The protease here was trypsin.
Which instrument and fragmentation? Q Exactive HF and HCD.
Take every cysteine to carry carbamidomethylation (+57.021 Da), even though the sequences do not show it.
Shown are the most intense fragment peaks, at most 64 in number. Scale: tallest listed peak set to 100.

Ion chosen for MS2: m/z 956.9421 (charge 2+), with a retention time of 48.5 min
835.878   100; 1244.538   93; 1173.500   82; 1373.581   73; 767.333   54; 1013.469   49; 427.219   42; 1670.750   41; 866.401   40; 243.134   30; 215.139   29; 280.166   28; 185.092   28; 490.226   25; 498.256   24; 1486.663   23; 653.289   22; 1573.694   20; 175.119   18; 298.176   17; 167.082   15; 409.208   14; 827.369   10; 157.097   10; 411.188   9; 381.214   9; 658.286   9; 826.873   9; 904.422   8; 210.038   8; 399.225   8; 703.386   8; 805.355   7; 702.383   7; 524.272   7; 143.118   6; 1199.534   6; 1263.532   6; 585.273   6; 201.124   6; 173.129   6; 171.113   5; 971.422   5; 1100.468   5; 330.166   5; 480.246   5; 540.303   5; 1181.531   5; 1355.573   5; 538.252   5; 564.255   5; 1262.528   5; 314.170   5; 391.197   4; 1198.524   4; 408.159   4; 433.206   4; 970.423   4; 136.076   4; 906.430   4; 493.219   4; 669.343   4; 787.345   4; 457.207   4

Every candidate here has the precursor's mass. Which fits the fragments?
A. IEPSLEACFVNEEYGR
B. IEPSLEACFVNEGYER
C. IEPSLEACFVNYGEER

Selected: C, IEPSLEACFVNYGEER.

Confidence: near certain, 99%
Peaks accounted for: y14^2+ at 835.878, y10 at 1244.538, y9 at 1173.500, y11 at 1373.581, y6 at 767.333, y8 at 1013.469, b4 at 427.219, y14 at 1670.750, y7 at 866.401, b2 at 243.134, a2 at 215.139, internal-PSL-18 at 280.166, internal-PS at 185.092, y4 at 490.226, internal-PSLEA at 498.256, y12 at 1486.663, y5 at 653.289, y13 at 1573.694, y1 at 175.119, internal-PSL at 298.176, internal-PS-18 at 167.082, b4-18 at 409.208, y14-17^2+ at 827.369, internal-PS-28 at 157.097, internal-PSLEAC at 658.286, y14-18^2+ at 826.873, a4 at 399.225, internal-SL at 201.124, internal-SL-28 at 173.129, internal-SLE at 330.166, b5 at 540.303, y11-18 at 1355.573, internal-LEA at 314.170, y3 at 433.206, imm. Y at 136.076, b6 at 669.343, y13^2+ at 787.345
Further peaks fit a co-eluting peptide: AVSDFEYEFQMAGM[Oxidation]NR, 2+, precursor 955.91. Ions: b2 at 171.113, y4 at 493.219, y5 at 564.255, y8 at 970.423, y10 at 1262.528